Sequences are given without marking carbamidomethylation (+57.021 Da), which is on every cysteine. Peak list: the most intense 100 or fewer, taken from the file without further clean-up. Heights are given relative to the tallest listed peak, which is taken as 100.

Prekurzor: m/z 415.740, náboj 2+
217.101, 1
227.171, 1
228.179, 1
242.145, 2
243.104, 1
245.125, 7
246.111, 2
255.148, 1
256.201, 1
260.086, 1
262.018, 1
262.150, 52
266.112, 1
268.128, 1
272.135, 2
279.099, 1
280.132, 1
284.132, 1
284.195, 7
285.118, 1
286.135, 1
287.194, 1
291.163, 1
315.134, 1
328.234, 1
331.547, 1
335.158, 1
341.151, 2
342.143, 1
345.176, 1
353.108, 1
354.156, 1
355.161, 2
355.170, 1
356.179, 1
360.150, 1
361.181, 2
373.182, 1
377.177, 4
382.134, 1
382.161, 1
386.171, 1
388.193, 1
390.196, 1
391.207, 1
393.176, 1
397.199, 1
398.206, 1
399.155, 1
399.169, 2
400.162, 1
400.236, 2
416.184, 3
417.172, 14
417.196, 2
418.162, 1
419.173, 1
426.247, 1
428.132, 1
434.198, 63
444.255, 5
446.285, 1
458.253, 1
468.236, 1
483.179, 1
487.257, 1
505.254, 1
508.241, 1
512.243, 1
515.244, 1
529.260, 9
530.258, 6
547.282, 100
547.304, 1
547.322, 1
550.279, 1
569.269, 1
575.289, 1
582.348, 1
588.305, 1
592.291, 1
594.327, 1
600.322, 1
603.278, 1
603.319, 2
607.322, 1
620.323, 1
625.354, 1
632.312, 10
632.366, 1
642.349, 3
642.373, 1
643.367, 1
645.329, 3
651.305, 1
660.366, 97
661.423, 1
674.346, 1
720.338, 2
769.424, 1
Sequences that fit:
1. AVIIGDSR (0.99)
Chemical formula: C35H63N11O12; Monoisotopic mass: 829.4658 Da; Backbone bonds with an ion: 5 of 7; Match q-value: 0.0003; Taxon: Caulobacter vibrioides; Order not shown by the fragments: A1-V2, S7-R8
Marked peaks: 245.125 y2-NH3, 256.201 a3, 260.086 int(GDS), 262.150 y2, 284.195 b3, 360.150 y3-NH3, 377.177 y3, 434.198 y4, 547.282 y5, 660.366 y6

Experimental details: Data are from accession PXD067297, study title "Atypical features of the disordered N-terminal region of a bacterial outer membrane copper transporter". The specimen is from Caulobacter vibrioides NA1000. Experimental condition: strain: NA1000; medium: PYE. The digesting enzyme was trypsin. Instrument = timsTOF Pro.